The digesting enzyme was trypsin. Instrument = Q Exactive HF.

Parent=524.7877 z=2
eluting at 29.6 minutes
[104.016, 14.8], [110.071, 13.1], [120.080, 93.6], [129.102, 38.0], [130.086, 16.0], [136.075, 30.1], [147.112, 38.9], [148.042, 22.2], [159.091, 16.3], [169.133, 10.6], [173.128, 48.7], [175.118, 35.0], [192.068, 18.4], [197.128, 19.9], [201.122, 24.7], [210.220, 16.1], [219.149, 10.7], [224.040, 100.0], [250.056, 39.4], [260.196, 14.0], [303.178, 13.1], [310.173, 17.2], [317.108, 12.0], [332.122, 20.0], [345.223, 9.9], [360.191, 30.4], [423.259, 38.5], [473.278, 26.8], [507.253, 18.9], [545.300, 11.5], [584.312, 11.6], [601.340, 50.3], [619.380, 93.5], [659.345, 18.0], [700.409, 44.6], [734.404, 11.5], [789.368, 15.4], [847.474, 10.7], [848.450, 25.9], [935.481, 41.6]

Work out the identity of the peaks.
  147.112 y1
  260.196 y2
  423.259 y3
  619.380 y5
  734.404 y6
  848.450 y7
  935.481 y8
  201.122 b2
  789.368 b7
  129.102 y1-H2O
  130.086 y1-NH3
  173.128 a2
  317.108 internal-SND
  360.191 internal-PVY
  136.075 imm(Y)

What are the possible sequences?
LSNDPVYLK (confidence 99%)
Probably co-isolated: DSFVQQGIR, charge 2, m/z 525.27; its peaks: y1 175.118, y3 345.223, y4 473.278, y5 601.340, y6 700.409, y7 847.474